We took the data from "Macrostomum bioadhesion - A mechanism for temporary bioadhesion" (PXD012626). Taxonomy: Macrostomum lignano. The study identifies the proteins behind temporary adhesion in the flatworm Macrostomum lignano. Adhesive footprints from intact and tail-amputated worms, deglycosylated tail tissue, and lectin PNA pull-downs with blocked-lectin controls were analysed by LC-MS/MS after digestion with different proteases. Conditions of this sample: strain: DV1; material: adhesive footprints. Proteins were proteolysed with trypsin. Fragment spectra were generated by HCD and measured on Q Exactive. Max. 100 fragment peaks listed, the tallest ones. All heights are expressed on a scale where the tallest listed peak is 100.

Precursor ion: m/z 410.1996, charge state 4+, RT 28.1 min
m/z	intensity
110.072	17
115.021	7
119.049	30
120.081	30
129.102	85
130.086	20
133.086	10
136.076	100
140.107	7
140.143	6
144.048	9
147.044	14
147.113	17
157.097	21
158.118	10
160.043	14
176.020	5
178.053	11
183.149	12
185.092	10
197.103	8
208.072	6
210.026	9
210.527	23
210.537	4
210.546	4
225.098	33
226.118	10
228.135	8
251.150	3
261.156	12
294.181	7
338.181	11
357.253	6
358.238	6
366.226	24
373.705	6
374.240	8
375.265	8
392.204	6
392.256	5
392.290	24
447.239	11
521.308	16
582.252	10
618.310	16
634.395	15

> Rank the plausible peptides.
YSHLEDFKEDLNK
Est. probability: 0.99
Alternative assignments: none

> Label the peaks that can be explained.
110.072: Imm-H | 120.081: Imm-F | 129.102: y1-18 | 130.086: y1-17 | 136.076: Imm-Y | 147.113: y1 | 261.156: y2 | 338.181: int(SHL) | 373.705: y6(2+) | 374.240: y3 | 447.239: y7(2+) | 618.310: y5

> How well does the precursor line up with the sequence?
The computed m/z is 410.2006; the error is therefore -2.4 ppm.

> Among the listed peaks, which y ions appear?
y1, y2, y3, y5, y6 and y7.